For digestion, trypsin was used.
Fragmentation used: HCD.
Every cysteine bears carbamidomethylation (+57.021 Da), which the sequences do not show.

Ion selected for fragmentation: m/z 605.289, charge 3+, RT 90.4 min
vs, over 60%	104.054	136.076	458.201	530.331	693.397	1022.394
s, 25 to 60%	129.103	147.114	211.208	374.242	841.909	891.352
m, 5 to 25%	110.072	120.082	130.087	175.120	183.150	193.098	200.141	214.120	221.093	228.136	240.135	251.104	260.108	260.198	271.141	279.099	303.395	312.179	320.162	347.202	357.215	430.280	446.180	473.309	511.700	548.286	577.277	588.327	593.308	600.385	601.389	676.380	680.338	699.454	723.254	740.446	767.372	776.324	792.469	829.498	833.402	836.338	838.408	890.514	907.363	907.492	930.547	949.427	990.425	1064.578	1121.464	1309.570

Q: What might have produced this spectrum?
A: MPERDYDDVYGVNLK
Confidence: 99%

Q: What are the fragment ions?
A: 104.054 (imm(M)); 129.103 (y1-H2O); 130.087 (y1-NH3); 136.076 (imm(Y)); 147.114 (y1); 193.098 (int(YG-CO)); 200.141 (int(NL-CO)); 214.120 (int(VN)); 221.093 (int(YG)); 228.136 (int(NL)); 251.104 (int(DY-CO)); 260.198 (y2); 271.141 (int(GVN)); 279.099 (int(DY)); 320.162 (int(VYG)); 347.202 (y6++); 357.215 (y3-NH3); 374.242 (y3); 473.309 (y4); 511.700 (b8++); 530.331 (y5); 693.397 (y6); 776.324 (int(PERDYD)); 792.469 (y7); 833.402 (y14-NH3++); 841.909 (y14++); 907.363 (b7); 907.492 (y8); 1022.394 (b8); 1121.464 (b9)

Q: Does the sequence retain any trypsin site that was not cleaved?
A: 1 altogether: after R4.

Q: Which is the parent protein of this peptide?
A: CG3603-PA (CG3603, B4F631), residues 103 to 117 (other genes whose proteins hold it: 1).

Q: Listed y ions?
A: y1, y2, y3, y4, y5, y6, y7, y8 and y14.

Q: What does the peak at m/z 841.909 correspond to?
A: Assignment for m/z 841.909: y14++, i.e. the last 14 residues (PERDYDDVYGVNLK), charge 2+.